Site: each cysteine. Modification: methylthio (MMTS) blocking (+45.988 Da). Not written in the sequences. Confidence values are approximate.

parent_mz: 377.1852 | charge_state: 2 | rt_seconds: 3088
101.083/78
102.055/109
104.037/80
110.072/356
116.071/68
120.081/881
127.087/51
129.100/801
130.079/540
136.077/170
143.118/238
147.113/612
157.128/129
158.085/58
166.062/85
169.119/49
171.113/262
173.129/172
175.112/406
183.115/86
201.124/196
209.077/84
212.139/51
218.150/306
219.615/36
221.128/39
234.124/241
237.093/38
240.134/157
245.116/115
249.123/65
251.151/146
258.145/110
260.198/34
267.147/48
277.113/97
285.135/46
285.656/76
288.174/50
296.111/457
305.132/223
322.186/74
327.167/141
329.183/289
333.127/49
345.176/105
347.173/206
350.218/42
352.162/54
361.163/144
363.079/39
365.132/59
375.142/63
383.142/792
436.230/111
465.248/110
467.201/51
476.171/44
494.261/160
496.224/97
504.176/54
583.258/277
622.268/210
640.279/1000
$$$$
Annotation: 147.113: y1, 296.111: y2, 383.142: y3, 496.224: y4, 583.258: y5, 640.279: y6, 171.113: b2, 258.145: b3, 365.132: y3-H2O, 622.268: y6-H2O, 240.134: b3-H2O, 143.118: a2, 345.176: GSIS internal
Sequences that fit:
1) LGSISCK (confidence 99%)
Calculated monoisotopic mass: 752.3561 Da
Intensity explained: 36%
Backbone bonds with an ion: 6 of 6
Observed mass: 752.356 Da
Order not shown by the fragments: none

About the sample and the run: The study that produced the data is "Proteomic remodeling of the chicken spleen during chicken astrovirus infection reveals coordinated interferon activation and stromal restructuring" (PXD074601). Taxonomy: Gallus gallus. Proteolytic enzyme: trypsin. What were the spectra measured on? Q Exactive.